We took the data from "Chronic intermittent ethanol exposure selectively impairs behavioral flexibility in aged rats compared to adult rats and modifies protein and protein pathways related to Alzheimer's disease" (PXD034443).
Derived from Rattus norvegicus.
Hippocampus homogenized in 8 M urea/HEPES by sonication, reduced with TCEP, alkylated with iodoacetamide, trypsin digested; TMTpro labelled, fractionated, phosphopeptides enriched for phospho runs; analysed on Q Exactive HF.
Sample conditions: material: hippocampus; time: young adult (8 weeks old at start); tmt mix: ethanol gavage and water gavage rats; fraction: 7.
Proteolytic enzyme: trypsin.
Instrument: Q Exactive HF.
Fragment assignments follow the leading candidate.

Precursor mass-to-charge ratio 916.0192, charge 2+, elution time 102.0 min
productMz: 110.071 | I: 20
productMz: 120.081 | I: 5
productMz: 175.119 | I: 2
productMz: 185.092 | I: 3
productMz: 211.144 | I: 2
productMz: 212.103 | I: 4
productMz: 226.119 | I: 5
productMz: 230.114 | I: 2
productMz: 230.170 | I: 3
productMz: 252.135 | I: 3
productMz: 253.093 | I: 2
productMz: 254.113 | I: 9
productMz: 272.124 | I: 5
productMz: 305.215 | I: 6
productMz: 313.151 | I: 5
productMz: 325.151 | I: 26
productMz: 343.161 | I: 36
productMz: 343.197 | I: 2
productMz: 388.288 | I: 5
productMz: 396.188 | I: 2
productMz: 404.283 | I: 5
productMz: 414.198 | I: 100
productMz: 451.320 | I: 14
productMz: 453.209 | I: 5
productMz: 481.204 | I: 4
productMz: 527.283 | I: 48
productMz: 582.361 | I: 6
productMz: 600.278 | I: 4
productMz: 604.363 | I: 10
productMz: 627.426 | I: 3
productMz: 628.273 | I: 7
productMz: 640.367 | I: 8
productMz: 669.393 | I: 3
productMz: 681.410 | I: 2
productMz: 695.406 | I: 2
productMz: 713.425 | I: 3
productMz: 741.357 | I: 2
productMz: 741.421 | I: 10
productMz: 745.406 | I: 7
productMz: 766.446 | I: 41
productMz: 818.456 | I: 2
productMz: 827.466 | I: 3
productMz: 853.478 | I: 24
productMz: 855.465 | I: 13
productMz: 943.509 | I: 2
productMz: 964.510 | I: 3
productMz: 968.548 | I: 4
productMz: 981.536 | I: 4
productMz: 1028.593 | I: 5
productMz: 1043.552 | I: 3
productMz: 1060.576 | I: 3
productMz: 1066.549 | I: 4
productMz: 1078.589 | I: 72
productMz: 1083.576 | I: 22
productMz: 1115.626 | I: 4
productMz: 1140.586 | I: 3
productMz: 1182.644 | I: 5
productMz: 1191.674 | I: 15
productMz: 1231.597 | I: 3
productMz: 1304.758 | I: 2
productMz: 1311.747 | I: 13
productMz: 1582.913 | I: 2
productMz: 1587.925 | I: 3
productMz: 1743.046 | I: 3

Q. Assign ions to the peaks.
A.
m/z 451.320: y1 +K[TMTpro]
m/z 582.361: y2 +M
m/z 669.393: y3 +S
m/z 766.446: y4 +P
m/z 853.478: y5 +S
m/z 981.536: y6 +Q
m/z 1078.589: y7 +P
m/z 1191.674: y8 +L
m/z 1304.758: y9 +I
m/z 185.092: b2 +[Acetyl]-AA
m/z 272.124: b3 +S
m/z 343.161: b4 +A
m/z 414.198: b5 +A
m/z 527.283: b6 +L
m/z 640.367: b7 +I
m/z 964.510: y6-NH3
m/z 1060.576: y7-H2O
m/z 254.113: b3-H2O
m/z 325.151: b4-H2O
m/z 396.188: b5-H2O
m/z 211.144: internal LP
m/z 212.103: internal ASA-H2O
m/z 226.119: internal PQ
m/z 230.114: internal ASA
m/z 313.151: internal PQS
m/z 343.197: internal SAAL
m/z 628.273: internal PQSPSM
m/z 305.215: cleaved tag

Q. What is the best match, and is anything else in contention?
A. [Acetyl]-AASAALILPQSPSMK[TMTpro]
Confidence: 0.99
Competing matches: none in contention

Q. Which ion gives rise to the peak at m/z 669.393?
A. That's y3 at m/z 669.393, in other words the last 3 residues (SMK), charge 1+.

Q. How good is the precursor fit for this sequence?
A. The m/z should be 916.0196 in theory, so the error is -0.4 ppm.